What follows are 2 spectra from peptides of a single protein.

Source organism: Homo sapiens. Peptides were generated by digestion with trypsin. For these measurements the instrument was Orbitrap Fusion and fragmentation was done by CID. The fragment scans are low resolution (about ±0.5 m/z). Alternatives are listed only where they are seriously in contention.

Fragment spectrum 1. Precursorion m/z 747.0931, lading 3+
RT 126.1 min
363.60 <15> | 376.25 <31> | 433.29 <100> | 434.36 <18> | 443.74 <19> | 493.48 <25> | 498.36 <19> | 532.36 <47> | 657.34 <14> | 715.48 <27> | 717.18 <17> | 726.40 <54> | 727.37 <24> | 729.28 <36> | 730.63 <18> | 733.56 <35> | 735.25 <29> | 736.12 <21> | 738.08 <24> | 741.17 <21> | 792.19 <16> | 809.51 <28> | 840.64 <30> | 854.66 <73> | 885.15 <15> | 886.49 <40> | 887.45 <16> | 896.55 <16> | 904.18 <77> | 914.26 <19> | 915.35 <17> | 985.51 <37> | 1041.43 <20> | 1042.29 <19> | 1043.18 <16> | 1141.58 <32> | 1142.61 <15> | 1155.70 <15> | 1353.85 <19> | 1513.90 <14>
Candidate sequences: {"[TMT6plex]-LQGEGLSVAGIVC[Carbamidomethyl]H[Carbamidomethyl]VGK[TMT6plex]": "90%"}
Marked peaks: y2 = 433.29; b15²⁺ = 904.18; b14²⁺ = 854.66; y4 = 726.40; y3 = 532.36; y5 = 886.49; y6 = 985.51; b10 = 1141.58; y1 = 376.25; b6-H2O = 809.51; y6²⁺ = 493.48; y4 M+1 = 727.37; precursor-H2O³⁺ = 741.17; y5²⁺ = 443.74; b12 = 1353.85; b8-H2O²⁺ = 498.36; y2 M+1 = 434.36; b7-H2O = 896.55; y13²⁺ = 792.19; y5 M+1 = 887.45; y8 = 1155.70; b10 M+1 = 1142.61; y15²⁺ = 885.15; b13 = 1513.90; b4 = 657.34

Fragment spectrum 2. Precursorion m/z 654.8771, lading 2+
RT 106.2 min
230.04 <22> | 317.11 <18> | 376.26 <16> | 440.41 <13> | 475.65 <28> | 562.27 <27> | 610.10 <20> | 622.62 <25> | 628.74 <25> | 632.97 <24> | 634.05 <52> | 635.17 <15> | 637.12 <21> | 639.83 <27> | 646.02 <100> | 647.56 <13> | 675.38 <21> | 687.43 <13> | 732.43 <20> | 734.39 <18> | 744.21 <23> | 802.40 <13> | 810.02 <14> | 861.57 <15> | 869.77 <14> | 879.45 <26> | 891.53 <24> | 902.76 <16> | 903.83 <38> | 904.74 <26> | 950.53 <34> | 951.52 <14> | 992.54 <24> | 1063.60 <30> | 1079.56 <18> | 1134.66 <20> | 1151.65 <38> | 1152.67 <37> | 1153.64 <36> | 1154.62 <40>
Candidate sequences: {"[TMT6plex]-STSGIGFAIAR": "99%"}
Marked peaks: precursor-H2O²⁺ = 646.02; b8 = 950.53; b9 = 1063.60; b4 = 562.27; b7 = 879.45; y9 = 891.53; y10 = 992.54; b5 = 675.38; b6 = 732.43; b10 = 1134.66; b1 = 317.11; b8 M+1 = 951.52

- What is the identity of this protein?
  Dehydrogenase/reductase SDR family member 2, mitochondrial (DHRS2, Q13268).

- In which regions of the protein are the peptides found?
  STSGIGFAIAR (44-54), LQGEGLSVAGIVCHVGK (80-96).

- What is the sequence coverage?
  They cover 10% of the protein, 28 of its 280 residues.